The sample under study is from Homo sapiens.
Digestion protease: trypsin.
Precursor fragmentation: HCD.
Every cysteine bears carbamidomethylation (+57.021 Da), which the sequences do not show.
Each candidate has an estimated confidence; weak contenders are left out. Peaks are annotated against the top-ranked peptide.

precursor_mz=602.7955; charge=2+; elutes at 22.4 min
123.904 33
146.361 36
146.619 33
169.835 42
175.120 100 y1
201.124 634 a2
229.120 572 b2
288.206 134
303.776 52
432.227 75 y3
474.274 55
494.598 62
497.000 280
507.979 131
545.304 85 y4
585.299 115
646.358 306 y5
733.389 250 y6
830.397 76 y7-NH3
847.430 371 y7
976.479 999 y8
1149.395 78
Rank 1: VEENSTLQ(+0.98)QR
Estimated confidence: 50%
Lower-ranked matches: VEENSTLQQ(+0.98)R (50%)
The site of the modification is ambiguous.
Protein: Cingulin-like protein 1 (CGNL1, Q0VF96)
Location: 662-671